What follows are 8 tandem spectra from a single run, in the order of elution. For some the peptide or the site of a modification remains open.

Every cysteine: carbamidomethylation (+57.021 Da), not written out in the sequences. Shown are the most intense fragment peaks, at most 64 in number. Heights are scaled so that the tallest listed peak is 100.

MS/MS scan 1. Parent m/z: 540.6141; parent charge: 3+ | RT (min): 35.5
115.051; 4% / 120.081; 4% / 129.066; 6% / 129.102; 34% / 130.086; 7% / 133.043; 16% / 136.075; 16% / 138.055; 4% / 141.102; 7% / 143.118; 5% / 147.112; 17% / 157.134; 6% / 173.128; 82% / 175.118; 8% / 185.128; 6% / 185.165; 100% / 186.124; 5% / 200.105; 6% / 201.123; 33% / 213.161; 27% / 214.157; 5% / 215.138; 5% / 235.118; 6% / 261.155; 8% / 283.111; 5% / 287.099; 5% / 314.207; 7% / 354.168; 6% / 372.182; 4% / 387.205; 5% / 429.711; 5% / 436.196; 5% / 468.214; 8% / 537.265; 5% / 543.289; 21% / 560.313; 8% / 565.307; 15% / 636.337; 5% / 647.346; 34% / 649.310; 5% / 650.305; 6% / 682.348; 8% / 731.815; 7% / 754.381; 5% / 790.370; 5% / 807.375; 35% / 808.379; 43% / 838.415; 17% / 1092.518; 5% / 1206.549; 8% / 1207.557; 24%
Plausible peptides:
* VITVDGNICSGK[GG]NK at M+1 (prob. 99%)
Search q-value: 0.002
From protein: NADH dehydrogenase [ubiquinone] 1 alpha subcomplex subunit 10, mitochondrial (Ndufa10, Q99LC3)
Order not fixed by the main ion series: V1-I2, D5-I8, G11-K12
Peak labels:
a2 185.165
y6 isotope 808.379
y6 807.375
y5 647.346
y1-H2O 129.102
b2 213.161
y10 isotope 1207.557
y4-NH3 543.289
y1 147.112
C(cam) immonium 133.043
y4 560.313
y2 261.155
y10 1206.549
y1-NH3 130.086
b3 314.207
internal-DGN 287.099
y9-H2O++ 537.265

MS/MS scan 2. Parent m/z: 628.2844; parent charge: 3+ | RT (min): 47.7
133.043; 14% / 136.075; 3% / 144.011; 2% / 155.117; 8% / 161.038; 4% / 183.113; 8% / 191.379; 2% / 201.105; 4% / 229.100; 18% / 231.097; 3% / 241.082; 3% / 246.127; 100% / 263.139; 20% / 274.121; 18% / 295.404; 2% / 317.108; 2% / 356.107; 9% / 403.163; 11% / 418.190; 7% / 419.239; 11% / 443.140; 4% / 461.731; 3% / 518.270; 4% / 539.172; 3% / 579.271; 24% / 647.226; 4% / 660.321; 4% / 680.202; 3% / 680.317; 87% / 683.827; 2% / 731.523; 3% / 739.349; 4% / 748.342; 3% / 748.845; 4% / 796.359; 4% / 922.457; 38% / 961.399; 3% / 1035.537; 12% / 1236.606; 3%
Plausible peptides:
* CLEEDSNLK[GG]TCRPF (prob. 99%)
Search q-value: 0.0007
From protein: E3 ubiquitin-protein ligase RNF213 (Rnf213, E9Q555)
Order not fixed by the main ion series: C1-L2, E4-D5, S6-N7, P13-F14
Peak labels:
a2 246.127
y5 680.317
y6 922.457
y4 579.271
y2 263.139
b2 274.121
a1 133.043
y7 1035.537
b3 403.163
y3 419.239
y7++ 518.270
b5 647.226
internal-K[GG]TCR 660.321
y12-H2O++ 796.359
b8 961.399
y6++ 461.731
y9 1236.606
internal-DSN 317.108

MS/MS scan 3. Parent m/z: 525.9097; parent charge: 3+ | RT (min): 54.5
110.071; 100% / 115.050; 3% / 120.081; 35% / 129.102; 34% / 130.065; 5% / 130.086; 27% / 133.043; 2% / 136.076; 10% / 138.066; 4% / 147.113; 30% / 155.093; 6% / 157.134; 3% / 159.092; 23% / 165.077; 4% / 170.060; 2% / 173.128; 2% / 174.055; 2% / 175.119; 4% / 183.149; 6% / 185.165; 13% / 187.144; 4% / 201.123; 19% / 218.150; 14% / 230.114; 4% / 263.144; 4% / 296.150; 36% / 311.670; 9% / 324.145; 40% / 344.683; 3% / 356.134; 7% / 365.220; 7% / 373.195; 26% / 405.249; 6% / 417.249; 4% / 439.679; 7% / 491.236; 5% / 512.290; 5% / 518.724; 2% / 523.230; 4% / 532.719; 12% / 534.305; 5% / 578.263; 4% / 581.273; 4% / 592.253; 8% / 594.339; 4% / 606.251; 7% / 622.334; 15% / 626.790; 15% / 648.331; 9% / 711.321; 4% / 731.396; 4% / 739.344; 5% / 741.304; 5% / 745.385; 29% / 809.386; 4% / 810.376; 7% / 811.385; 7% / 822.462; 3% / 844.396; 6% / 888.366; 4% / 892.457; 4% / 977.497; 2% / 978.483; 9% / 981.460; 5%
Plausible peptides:
* HWPSSHNW[Dioxidation]FFAK (prob. 80%)
Peak labels:
H immonium 110.071
b2 324.145
a2 296.150
F immonium 120.081
y1-H2O 129.102
y1 147.113
y1-NH3 130.086
W immonium 159.092
y2-NH3 201.123
y10++ 626.790
y2 218.150
b8++ 532.719
y3 365.220
b9++ 606.251
y6 844.396
y7++ 491.236
y7 981.460
y4 512.290
y9++ 578.263
y11-NH3++ 711.321

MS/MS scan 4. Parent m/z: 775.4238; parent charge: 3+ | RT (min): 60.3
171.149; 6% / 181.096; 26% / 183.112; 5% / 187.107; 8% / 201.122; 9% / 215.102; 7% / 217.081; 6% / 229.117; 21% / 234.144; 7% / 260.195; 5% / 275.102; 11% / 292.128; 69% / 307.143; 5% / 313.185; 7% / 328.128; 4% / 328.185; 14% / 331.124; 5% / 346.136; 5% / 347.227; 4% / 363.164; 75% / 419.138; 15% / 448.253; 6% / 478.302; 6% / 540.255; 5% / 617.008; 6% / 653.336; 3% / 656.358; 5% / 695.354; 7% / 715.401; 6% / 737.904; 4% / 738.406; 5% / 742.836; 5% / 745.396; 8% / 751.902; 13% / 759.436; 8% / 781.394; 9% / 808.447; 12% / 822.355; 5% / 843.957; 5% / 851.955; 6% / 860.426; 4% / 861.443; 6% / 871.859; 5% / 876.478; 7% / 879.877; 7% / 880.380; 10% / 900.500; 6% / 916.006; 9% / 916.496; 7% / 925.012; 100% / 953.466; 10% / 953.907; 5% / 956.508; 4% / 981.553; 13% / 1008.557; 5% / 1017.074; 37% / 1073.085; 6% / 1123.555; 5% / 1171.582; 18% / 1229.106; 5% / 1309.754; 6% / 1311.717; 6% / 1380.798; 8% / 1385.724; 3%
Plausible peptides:
* YQALPSFHAIFRPHQALLSK (prob. 90%)
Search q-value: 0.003
From protein: Nucleolar protein 14 (Nop14, Q8R3N1)
Order not fixed by the main ion series: Y1-Q2, S6-F7, A9-L17, S19-K20
Peak labels:
y16++ 925.012
b3 363.164
b2 292.128
y18++ 1017.074
y17++ 981.553
b2-NH3 275.102
internal-LS 201.122
y16-H2O++ 916.006
y13++ 759.436
y12 1380.798
y15++ 876.478
y2 234.144
y16-NH3++ 916.496
internal-QAL 313.185
y18-NH3++ 1008.557
internal-PSFHA 540.255
internal-LS-H2O 183.112
b3-NH3 346.136
y3 347.227
internal-PSFHAI 653.336

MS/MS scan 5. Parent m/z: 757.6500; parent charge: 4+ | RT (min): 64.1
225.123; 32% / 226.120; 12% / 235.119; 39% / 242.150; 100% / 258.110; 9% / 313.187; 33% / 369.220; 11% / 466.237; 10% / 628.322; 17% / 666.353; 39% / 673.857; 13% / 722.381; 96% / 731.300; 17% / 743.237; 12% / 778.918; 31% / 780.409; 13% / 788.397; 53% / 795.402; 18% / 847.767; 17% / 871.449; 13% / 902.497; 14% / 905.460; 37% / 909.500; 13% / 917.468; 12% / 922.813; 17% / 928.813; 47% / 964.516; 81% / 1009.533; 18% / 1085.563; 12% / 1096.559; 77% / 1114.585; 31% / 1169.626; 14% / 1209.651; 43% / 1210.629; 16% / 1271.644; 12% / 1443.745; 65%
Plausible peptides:
* LQATAGEQGK[GG]GNSILPHISTLESIYQR at M+2 (prob. 98%)
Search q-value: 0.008
From protein: Signal transducer and transcription activator 6 (Stat6, P52633)
Order not fixed by the main ion series: L1-Q2, G6-G9, G11-I14, T20-L21, S23-I24, Y25-R27
Peak labels:
b2 242.150
y12++ 722.381
y17++ 964.516
y9 1096.559
y12 1443.745
y25+++ 928.813
y10 1209.651
internal-PH 235.119
y5 666.353
b3 313.187
b2-NH3 225.123
y13++ 778.918
y6 795.402
y8 1009.533
y22+++ 847.767
y20-NH3++ 1169.626
y23+++ 871.449
y11++ 673.857
y18++ 1085.563
b24-H2O++ 1271.644
y3 466.237
internal-EQ 258.110

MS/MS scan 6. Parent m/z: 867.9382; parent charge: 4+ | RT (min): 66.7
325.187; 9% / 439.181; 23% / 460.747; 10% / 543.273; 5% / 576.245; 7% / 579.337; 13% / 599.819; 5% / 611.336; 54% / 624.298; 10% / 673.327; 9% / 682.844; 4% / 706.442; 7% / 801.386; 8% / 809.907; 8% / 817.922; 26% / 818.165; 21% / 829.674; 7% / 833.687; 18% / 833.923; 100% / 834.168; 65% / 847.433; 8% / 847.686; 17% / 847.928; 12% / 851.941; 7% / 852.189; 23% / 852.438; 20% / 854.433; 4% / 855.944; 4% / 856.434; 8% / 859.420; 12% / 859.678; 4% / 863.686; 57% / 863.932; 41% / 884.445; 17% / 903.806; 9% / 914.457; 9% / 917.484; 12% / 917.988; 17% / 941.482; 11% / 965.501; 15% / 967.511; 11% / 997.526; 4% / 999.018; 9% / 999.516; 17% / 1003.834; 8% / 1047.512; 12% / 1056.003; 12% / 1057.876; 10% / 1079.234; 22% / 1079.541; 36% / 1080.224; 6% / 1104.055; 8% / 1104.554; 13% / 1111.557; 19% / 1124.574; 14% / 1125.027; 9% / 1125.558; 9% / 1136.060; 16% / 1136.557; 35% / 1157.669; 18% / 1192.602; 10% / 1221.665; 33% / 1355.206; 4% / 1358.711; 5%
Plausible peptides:
* HPPEN[Deamidated]GKPNILNCYVTQFHPPHIEIQM[Oxidation]LK (prob. 65%)
Peak labels:
p-NH3++++ 863.686
y10++ 611.336
p-NH3++++ isotope 863.932
y18++ isotope 1136.557
y10 1221.665
p-CH4SO++++ isotope 852.189
internal-PPEN[Deamidated] 439.181
p-CH4SO++++ 2nd isotope 852.438
y10-CH4SO 1157.669
y16++ isotope 999.516
y15++ isotope 917.988
y18++ 1136.060
y10-CH4SO++ 579.337
y18-CH4SO++ isotope 1104.554
y15++ 917.484
b18++ 1056.003
internal-PPEN[Deamidated]GK 624.298
y19++ 1192.602
internal-PNI 325.187
y16++ 999.018
y18-CH4SO++ 1104.055
b5 576.245
p-CH4SO++++ 851.941
b11++ 599.819
y11 1358.711
b10++ 543.273

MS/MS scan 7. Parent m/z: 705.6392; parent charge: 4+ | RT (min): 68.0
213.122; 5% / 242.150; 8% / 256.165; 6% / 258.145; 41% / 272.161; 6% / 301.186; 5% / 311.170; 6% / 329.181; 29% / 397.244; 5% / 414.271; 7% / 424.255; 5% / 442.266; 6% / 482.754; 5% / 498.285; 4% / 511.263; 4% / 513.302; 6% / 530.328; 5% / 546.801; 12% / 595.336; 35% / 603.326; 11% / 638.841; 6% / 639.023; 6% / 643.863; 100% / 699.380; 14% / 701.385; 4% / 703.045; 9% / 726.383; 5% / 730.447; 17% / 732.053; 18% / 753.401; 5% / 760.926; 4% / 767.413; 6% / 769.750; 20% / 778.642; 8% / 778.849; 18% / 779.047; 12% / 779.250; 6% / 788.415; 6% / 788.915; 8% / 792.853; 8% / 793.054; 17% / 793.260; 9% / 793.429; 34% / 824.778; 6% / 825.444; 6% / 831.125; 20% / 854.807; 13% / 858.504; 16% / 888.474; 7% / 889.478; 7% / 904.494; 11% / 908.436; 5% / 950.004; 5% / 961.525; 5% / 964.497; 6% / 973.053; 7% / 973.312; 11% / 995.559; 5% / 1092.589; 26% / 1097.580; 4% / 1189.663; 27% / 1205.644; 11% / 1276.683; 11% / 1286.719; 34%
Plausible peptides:
* SGLALAISHASHFLQPPPHQSIIIER (prob. 99%)
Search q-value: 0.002
From protein: Dual E2 ubiquitin-conjugating enzyme/E3 ubiquitin-protein ligase BIRC6 (Birc6, O88738)
Order not fixed by the main ion series: S1-L3, H9-Q15, I23-R26
Peak labels:
y11++ 643.863
b3 258.145
y10++ 595.336
y11 1286.719
y21+++ 793.429
b4 329.181
y10 1189.663
y20+++ 769.750
y22+++ 831.125
y19+++ 732.053
y6 730.447
y7 858.504
y12-NH3++ 699.380
y23+++ 854.807
y18+++ 703.045
internal-LQ 242.150
a5 414.271
b5 442.266
b4-H2O 311.170
b15++ 767.413
internal-AIS 272.161
b6 513.302
internal-ALA 256.165
y4 530.328
a4 301.186
b5-H2O 424.255
y8 995.559
b21+++ 726.383
y19++ 1097.580
p-NH3++++ 701.385
y8++ 498.285

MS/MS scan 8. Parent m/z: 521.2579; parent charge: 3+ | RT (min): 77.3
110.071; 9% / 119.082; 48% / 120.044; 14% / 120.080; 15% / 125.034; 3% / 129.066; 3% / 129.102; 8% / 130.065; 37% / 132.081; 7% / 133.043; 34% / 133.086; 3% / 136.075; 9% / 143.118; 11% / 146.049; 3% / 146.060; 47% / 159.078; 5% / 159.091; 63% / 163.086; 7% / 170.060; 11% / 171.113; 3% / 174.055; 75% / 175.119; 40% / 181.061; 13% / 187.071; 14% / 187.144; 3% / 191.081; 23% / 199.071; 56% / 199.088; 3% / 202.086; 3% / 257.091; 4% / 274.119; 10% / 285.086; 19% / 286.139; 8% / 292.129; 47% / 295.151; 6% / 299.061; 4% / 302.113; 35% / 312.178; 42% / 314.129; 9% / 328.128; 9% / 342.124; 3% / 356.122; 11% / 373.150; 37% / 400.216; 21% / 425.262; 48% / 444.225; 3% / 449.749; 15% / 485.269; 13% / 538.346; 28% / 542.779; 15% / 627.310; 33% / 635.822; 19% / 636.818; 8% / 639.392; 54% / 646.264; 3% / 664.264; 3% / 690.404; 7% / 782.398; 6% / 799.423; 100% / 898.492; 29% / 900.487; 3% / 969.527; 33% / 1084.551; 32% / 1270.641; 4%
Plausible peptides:
* TW[Trp->Kynurenin]WDAVCTLIHR (prob. 85%)
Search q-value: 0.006
From protein: E3 SUMO-protein ligase RanBP2 (Ranbp2, Q9ERU9)
Order not fixed by the main ion series: T1-W2
Peak labels:
y6 799.423
W immonium 159.091
y5 639.392
y3 425.262
b2 292.129
y2 312.178
y1 175.119
internal-WDA 373.150
internal-WD 302.113
C(cam) immonium 133.043
y8 969.527
y10-NH3++ 627.310
y9 1084.551
y7 898.492
y4 538.346
y6++ 400.216
y10++ 635.822
y9++ 542.779
y7++ 449.749
internal-DA 187.071
y8++ 485.269
internal-AV-CO 143.118
b2-H2O 274.119
H immonium 110.071
internal-DAV 286.139
y2-NH3 295.151
y6-NH3 782.398
internal-DA-CO 159.078
y10 1270.641
b5 664.264
internal-AV 171.113
b5-H2O 646.264

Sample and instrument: The biological source of the sample is Mus musculus. Sample conditions: material: macrophages; treatment: interleukin-4; extract: K-ε-GG ubiquitin remnant peptide enrichment. Enzyme: trypsin. Note that the data were acquired on Q Exactive with HCD fragmentation.